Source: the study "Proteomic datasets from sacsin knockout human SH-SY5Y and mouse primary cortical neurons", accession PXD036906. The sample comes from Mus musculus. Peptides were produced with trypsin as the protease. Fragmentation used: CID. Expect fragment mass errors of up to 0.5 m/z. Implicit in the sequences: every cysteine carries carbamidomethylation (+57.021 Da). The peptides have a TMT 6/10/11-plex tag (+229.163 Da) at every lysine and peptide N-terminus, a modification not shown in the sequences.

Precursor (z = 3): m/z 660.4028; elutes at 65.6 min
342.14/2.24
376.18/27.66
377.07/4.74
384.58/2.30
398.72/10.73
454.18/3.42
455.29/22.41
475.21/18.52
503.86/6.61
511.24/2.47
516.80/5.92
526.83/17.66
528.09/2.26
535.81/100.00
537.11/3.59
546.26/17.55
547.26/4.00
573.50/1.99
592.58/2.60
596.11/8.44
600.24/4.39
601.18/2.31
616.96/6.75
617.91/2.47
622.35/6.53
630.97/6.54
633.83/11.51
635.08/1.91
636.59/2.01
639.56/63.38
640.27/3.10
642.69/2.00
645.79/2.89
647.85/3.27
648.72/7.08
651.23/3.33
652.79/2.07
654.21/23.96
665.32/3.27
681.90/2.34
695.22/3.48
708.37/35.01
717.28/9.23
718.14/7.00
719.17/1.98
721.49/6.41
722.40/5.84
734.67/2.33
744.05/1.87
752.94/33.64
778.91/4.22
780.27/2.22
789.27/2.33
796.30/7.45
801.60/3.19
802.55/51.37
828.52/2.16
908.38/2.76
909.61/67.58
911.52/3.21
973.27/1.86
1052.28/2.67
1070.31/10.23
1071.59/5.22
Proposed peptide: SAPTPLLPPSATAAVK
Estimated probability: 0.99
Calculated mass: 1978.1869 Da | Precursor error: -0.1 ppm | Explained intensity: 67% | Backbone bonds with an ion: 6 of 15 | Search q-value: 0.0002 | Precursor neutral mass: 1978.187 Da | Cleavage: one end was not made by the enzyme | Residues whose order the peaks leave open: S1-L6, P8-S10, A11-A13
Fragment ions: {"y9 2+": 535.81, "b7": 909.61, "b15 2+": 802.55, "b13-H2O 2+": 708.37, "b14 2+": 752.94, "y1": 376.18, "p-H2O 3+": 654.21, "b7 2+": 455.29, "y2": 475.21, "y9-H2O 2+": 526.83, "y3": 546.26, "b6 2+": 398.72, "y9": 1070.31, "b13 2+": 717.28, "b10 2+": 596.11, "y1 isotope": 377.07, "y3 isotope": 547.26, "b5-H2O": 665.32, "y6": 789.27}